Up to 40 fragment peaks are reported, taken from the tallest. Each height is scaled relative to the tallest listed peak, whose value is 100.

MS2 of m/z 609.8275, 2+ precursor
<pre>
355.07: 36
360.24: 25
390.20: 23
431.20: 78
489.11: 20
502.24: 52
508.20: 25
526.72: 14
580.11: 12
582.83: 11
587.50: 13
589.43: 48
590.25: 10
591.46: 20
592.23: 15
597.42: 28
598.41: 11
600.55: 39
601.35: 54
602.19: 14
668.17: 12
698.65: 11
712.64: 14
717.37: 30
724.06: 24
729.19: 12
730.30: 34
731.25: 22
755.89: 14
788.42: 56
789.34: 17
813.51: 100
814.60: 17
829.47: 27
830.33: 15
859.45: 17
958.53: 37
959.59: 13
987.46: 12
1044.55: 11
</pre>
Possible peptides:
1. FLEVEVAAQGR (confidence 99%)
Modified residues: none | Monoisotopic mass: 1217.6404 Da | Precursor error: +0.0 ppm | Explained intensity: 53% | Backbone bonds with an ion: 9 of 10 | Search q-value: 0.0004 | Precursor neutral mass: 1217.640 Da | Order taken from the database: F1-L2
Fragment ions: y3 (360.24), b3 (390.20), y4 (431.20), y5 (502.24), precursor-H2O^2+ (600.55), y6 (601.35), y6 M+1 (602.19), b6 (717.37), y7 (730.30), b7 (788.42), b7 M+1 (789.34), y8 (829.47), y8 M+1 (830.33), b8 (859.45), y9 (958.53), y9 M+1 (959.59), b9 (987.46), b10 (1044.55)

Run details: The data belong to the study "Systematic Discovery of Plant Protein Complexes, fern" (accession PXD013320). Taxonomy: Ceratopteris richardii. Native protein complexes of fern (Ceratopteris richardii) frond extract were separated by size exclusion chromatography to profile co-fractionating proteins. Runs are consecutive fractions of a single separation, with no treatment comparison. Sample details: run type: fraction series; material: frond extract; extract: native extract, size exclusion chromatography. Enzymatic digestion was performed using trypsin. MS used: Orbitrap Fusion. Fragment m/z values are accurate only to about 0.5.